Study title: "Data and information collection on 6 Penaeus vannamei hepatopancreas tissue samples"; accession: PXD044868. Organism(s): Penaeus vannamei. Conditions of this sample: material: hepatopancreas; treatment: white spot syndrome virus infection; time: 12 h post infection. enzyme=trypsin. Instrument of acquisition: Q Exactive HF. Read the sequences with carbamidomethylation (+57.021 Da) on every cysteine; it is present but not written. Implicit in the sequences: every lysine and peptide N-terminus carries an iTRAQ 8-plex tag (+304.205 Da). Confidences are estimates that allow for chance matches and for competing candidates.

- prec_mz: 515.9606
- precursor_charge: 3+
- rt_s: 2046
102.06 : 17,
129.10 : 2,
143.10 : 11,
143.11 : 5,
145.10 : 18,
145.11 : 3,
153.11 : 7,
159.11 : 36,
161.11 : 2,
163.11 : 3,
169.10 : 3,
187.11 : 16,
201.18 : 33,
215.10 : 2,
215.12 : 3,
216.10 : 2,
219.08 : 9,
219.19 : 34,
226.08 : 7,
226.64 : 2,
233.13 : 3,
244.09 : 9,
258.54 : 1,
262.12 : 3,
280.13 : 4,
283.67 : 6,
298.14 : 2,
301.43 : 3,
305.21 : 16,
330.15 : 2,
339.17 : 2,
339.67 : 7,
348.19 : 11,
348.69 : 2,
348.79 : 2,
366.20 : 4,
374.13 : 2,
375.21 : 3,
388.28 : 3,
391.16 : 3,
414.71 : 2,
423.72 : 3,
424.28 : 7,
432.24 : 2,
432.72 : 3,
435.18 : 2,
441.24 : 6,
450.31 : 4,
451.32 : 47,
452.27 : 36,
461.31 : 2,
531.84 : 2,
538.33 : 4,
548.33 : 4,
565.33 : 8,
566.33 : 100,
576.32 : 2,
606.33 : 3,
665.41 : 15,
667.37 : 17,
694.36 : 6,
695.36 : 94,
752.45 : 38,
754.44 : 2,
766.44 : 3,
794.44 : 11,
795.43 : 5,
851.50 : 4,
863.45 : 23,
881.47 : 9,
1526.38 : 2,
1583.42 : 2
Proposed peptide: FNEVSVDK (0.99)
Molecular formula: C55[13C]14H112N16[15N]2O21; Precursor mass error: -3.9 ppm; Bonds covered: 6 of 7; Observed mass: 1544.860 Da
Annotation:
566.33 → b2
695.36 → b3
451.32 → y1
752.45 → y4
452.27 → b1
159.11 → internal VS-CO
863.45 → b5-H2O
102.06 → imm. E
667.37 → a3
305.21 → tag ion
187.11 → internal VS
665.41 → y3
794.44 → b4
244.09 → internal NE
881.47 → b5
226.08 → internal NE-H2O
424.28 → a1
851.50 → y5
538.33 → a2
548.33 → y2-H2O
169.10 → internal VS-H2O
766.44 → a4
215.10 → internal VD
216.10 → internal NE-CO